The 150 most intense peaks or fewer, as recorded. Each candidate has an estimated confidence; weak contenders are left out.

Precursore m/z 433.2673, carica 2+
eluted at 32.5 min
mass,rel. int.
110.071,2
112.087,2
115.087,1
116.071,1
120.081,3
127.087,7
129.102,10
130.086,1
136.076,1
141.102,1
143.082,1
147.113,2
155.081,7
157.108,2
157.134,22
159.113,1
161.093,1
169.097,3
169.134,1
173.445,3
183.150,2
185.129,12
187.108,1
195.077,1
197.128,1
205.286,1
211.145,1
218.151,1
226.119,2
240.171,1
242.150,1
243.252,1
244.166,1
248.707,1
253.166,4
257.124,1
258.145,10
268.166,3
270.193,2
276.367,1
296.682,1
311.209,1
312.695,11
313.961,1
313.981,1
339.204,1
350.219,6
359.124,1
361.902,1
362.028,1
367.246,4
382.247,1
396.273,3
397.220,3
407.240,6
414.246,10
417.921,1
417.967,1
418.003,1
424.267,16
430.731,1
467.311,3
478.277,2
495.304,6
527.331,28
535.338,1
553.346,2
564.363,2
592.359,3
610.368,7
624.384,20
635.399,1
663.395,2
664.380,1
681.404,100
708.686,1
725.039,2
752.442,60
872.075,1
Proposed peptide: LAGPLRPAA
Conf.: confident, 99%
Modified residues: none
Calculated monoisotopic mass: 864.5181 Da
Mass error: +2.2 ppm
Explained intensity: 78%
Protein match: Retrotransposon Gag-like protein 8A (RTL8A, Q9BWD3)
Protein positions: 12-20
Organism: Homo sapiens
Precursor neutral mass: 864.520 Da
Stretches of unproven order: none
Peak identities: imm(R-NH3) at 112.087 | int(GP-CO) at 127.087 | int(PA-CO) at 141.102 | y2-H2O at 143.082 | int(GP) at 155.081 | a2 at 157.134 | y2 at 161.093 | int(PA) at 169.097 | int(PL-CO) at 183.150 | b2 at 185.129 | int(PL) at 211.145 | int(AGP) at 226.119 | b3 at 242.150 | y3 at 258.145 | int(GPL) at 268.166 | int(LR) at 270.193 | a4 at 311.209 | y6(2+) at 312.695 | b4 at 339.204 | int(PLR) at 367.246 | y4-NH3 at 397.220 | y4 at 414.246 | int(GPLR) at 424.267 | y5 at 527.331 | int(PLRPA) at 535.338 | y6 at 624.384 | y7-NH3 at 664.380 | y7 at 681.404 | y8 at 752.442

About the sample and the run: The material is from Homo sapiens. Prep note: protease digestion skipped. Instrument of acquisition: Orbitrap Fusion.